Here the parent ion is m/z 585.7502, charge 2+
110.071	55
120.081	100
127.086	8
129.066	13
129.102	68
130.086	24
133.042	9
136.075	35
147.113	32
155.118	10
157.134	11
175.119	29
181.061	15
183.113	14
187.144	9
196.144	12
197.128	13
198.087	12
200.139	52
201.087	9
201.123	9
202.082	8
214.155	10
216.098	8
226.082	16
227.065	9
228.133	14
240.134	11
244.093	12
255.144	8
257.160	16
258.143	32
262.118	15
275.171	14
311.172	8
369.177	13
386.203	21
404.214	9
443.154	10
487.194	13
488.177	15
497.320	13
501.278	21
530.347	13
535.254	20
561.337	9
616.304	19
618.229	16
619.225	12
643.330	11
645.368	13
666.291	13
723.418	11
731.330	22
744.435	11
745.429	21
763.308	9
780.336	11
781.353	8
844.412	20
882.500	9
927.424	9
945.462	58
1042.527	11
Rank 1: QDFNMMEQK (99%)
PTMs: none
Formula: C48H75N13O17S2
Calculated mass: 1169.4845 Da
Precursor mass error: +1.1 ppm
Bonds covered: 7 of 8
Organism: Mus musculus
Residues the ladder does not order: Q1-D2
Peak labels: 120.081 imm. F, 129.102 y1-H2O, 130.086 y1-NH3, 147.113 y1, 216.098 a2, 226.082 b2-H2O, 227.065 b2-NH3, 244.093 b2, 257.160 y2-H2O, 258.143 y2-NH3, 275.171 y2, 386.203 y3-H2O, 404.214 y3, 487.194 b4-H2O, 488.177 b4-NH3, 535.254 y4, 618.229 b5-H2O, 666.291 y5, 763.308 y6-NH3, 780.336 y6

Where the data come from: Sample from Mus musculus. The digesting enzyme was trypsin. Instrument: Orbitrap Exploris 480; fragmentation: HCD.